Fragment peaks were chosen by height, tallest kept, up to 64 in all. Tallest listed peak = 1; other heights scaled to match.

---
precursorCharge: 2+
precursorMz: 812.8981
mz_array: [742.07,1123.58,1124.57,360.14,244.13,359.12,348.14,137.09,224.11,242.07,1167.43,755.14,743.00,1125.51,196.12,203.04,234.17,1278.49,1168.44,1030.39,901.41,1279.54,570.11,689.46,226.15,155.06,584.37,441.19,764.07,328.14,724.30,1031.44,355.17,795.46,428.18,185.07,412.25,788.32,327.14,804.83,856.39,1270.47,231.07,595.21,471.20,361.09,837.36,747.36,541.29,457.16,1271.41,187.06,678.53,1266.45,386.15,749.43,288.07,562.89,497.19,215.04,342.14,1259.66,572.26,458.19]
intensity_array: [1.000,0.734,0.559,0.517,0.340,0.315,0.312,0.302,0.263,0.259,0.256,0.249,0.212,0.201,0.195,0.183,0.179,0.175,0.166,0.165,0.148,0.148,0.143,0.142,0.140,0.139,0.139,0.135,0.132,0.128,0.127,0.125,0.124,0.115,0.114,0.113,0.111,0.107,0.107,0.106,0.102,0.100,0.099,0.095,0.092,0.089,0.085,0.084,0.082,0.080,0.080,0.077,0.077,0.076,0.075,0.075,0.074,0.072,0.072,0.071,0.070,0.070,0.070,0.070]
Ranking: {"MVQVHELSC(+57.02)EGISK(+8.01)": 0.99}
PTMs: carbamidomethylation on C9 and a heavy SILAC label on K14
Mass error: -1.5 ppm
Intensity explained: 35%
Backbone bonds with an ion: 12 of 13
Organism: Homo sapiens
Observed mass: 1623.782 Da
Order not shown by the fragments: S8-C9
Fragment matches:
155.06  y1
242.07  y2
355.17  y3
412.25  y4
541.29  y5
788.32  y7
901.41  y8
1030.39  y9
1167.43  y10
584.37  y10^2+
1266.45  y11
747.36  y13^2+
231.07  b2
359.12  b3
458.19  b4
595.21  b5
724.30  b6
837.36  b7
1270.47  b11
137.09  y1-H2O
224.11  y2-H2O
342.14  b3-NH3
441.19  b4-NH3
203.04  a2
1031.44  y9 isotope
1168.44  y10 isotope
1271.41  b11 isotope

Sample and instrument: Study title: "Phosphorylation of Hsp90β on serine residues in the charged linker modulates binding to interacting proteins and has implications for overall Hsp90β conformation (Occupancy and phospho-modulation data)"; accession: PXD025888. This one is from Homo sapiens. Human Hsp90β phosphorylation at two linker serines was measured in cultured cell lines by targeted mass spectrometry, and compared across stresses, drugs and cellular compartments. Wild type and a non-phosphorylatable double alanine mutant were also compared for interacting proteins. Measured on Orbitrap Fusion. Fragment m/z values are accurate only to about 0.5.